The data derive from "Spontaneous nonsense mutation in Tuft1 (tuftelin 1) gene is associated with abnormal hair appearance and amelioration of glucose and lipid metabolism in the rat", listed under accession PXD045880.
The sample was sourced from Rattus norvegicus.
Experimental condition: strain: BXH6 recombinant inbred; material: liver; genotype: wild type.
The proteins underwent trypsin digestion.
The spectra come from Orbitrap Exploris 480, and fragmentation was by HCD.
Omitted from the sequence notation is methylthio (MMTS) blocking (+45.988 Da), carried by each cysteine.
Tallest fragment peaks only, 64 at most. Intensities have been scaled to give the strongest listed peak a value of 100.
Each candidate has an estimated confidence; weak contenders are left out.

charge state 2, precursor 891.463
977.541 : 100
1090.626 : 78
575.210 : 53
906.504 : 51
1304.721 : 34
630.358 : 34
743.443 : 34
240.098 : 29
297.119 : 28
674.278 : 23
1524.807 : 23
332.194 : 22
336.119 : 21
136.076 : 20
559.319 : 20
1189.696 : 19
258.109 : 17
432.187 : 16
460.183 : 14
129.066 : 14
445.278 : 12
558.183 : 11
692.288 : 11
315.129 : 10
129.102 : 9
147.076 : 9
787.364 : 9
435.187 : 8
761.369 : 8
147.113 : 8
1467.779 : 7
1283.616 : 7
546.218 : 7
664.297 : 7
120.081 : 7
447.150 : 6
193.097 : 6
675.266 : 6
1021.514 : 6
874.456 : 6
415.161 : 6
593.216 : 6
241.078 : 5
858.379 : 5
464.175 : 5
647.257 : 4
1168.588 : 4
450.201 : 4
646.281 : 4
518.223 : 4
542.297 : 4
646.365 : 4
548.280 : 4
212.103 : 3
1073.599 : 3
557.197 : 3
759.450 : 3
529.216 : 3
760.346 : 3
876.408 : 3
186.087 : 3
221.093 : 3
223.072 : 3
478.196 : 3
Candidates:
* EQGYDVIAYLANIGQK, confident
Calculated mass: 1780.8996 Da | Bond coverage: 13 of 15 | Protein: Argininosuccinate synthase (Ass1, P09034) | Residues: 26-41 | Organism: Rattus norvegicus | Neutral mass: 1780.911 Da | Order not fixed by the main ion series: E1-Q2, G14-Q15
Ion assignments:
129.102 y1-H2O+
136.076 Imm-Y
147.113 y1+
186.087 int QG
193.097 int GY-CO
221.093 int GY
240.098 b2-H2O+
258.109 b2+
297.119 b3-H2O+
315.129 b3+
332.194 y3+
336.119 int GYD
435.187 int GYDV
445.278 y4+
450.201 a4+
460.183 b4-H2O+
464.175 int QGYD
478.196 b4+
542.297 y5-NH3+
559.319 y5+
575.210 b5-H2O+
593.216 b5+
630.358 y6+
664.297 a6+
674.278 b6-H2O+
675.266 b6-NH3+
692.288 b6+
743.443 y7+
787.364 b7-H2O+
876.408 b8+
906.504 y8+
977.541 y9+
1073.599 y10-NH3+
1090.626 y10+
1189.696 y11+
1304.721 y12+
1467.779 y13+
1524.807 y14+